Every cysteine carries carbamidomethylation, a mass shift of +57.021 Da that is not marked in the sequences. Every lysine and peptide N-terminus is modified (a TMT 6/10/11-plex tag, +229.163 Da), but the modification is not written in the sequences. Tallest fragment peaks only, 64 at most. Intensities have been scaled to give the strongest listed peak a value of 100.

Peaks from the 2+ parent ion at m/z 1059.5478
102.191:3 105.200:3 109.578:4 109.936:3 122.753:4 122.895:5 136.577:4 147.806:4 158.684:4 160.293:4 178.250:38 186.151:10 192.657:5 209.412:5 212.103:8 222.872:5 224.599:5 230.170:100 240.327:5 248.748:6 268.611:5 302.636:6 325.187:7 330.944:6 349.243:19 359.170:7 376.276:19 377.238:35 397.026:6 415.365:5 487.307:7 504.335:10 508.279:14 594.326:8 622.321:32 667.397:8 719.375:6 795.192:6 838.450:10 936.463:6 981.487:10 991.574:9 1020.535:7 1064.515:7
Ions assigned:
* 376.276 = y1+
* 504.335 = y2+
* 667.397 = y3+
* 991.574 = y6+
* 377.238 = b1+
* 508.279 = b2+
* 622.321 = b3+
* 719.375 = b4+
* 487.307 = y2-NH3+
* 349.243 = a1+
* 594.326 = a3+
* 325.187 = int. PNL
* 359.170 = int. NPF
* 230.170 = cleaved tag
Sequence: FMNPFNM[Oxidation]PNLYQK 99%
Monoisotopic mass: 2117.0844 Da; Precursor error: -1.6 ppm; Backbone bonds with an ion: 8 of 12; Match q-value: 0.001; From protein: Stress-induced-phosphoprotein 1 (STIP1, P31948); Location: 124-136; Taxon: Homo sapiens; Observed mass: 2117.081 Da

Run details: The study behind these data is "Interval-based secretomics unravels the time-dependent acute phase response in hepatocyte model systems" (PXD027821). Sample origin: Homo sapiens. The sample: material: secretome (cell culture supernatant). The proteins underwent trypsin digestion. Data acquired on Q Exactive.